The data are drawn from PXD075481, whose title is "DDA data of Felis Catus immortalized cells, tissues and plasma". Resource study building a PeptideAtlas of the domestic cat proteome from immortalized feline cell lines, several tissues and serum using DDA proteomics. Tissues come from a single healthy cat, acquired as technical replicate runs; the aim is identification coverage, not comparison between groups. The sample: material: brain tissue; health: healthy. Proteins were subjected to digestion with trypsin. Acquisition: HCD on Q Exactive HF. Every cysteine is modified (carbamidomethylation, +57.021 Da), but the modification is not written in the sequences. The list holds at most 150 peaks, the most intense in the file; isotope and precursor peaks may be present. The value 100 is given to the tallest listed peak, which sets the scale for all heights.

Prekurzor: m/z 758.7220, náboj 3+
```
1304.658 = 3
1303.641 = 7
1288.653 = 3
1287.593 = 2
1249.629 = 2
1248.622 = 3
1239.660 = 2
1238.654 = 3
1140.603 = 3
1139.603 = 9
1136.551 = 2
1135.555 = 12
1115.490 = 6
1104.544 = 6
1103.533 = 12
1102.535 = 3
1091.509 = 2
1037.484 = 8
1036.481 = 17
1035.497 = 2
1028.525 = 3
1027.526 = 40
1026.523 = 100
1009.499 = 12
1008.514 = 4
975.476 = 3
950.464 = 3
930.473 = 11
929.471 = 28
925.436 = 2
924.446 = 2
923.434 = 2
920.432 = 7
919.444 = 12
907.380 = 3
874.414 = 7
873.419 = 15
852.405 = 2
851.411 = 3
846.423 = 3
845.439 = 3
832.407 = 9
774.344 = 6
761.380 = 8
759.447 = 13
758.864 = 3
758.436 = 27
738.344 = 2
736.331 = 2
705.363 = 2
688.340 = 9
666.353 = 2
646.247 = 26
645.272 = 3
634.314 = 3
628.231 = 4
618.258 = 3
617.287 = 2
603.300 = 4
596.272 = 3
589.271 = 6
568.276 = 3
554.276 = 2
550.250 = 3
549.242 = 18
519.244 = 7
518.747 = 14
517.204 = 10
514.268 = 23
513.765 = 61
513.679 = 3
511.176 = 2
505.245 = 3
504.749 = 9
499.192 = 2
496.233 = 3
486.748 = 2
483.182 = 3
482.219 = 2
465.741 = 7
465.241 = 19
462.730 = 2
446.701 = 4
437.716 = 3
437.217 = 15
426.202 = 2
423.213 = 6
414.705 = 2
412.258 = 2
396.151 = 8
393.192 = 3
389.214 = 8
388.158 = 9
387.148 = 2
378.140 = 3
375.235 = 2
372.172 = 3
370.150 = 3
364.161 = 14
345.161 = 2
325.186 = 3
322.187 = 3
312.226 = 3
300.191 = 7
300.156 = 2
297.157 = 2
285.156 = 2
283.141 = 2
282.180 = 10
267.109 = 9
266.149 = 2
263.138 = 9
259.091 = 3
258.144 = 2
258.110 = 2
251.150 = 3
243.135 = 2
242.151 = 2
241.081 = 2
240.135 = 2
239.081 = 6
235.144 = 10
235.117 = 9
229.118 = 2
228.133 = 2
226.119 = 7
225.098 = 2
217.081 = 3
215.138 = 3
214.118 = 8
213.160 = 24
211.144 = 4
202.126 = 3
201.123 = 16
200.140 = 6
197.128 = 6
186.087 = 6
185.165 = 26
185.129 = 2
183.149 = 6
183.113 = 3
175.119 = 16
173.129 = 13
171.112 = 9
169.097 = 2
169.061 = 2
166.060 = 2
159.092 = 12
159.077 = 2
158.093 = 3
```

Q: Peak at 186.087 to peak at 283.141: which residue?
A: The spacing comes out at 97.054. That corresponds to proline (P), residue mass 97.053.

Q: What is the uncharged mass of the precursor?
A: 2273.144 Da, i.e. (m/z − 1.00728) × 3.

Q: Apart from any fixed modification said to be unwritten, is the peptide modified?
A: No reportable modification.

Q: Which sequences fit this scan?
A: GQPHEPQVYVLPPAQEELSR
Confidence: firm, 99%
Alternative assignments: none found

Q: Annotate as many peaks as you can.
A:
ion	m/z
y1	175.119
y3	375.235
y6	761.380
y7	832.407
y8	929.471
y8²⁺	465.241
y9	1026.523
y9²⁺	513.765
y10	1139.603
y11	1238.654
b2	186.087
b3	283.141
b5	549.242
b7	774.344
b8	873.419
b8²⁺	437.217
b9	1036.481
b9²⁺	518.747
b10	1135.555
b10²⁺	568.276
b11	1248.622
b17²⁺	950.464
y9-H2O	1008.514
y9-NH3	1009.499
y9-H2O²⁺	504.749
y9-NH3²⁺	505.245
b2-NH3	169.061
a2	158.093
int PA	169.097
int LS-CO	173.129
int LS-H2O	183.113
int LP-CO	183.149
int VL-CO	185.165
int QV-CO	200.140
int LS	201.123
int LP	211.144
int VL	213.160
int EL-CO	215.138
int QP	226.119
int QV	228.133
int PH	235.117
int VY-CO	235.144
int EE-H2O	241.081
int EL	243.135
int QE	258.110
int EE	259.091
int VY	263.138
int PPA	266.149
int HE	267.109
int PAQ	297.157
int PQV	325.186
int PHE	364.161
int QEE	387.148
int PHEPQ	589.271
int PHEPQV	688.340
int LS 13C	202.126
b8²⁺ 13C	437.716
y8²⁺ 13C	465.741
y9²⁺ 13C	514.268
b9²⁺ 13C	519.244
b5 13C	550.250
y8 13C	930.473
y9 13C	1027.526
y9 13C2	1028.525
b9 13C	1037.484
b10 13C	1136.551
y10 13C	1140.603
y11 13C	1239.660
b11 13C	1249.629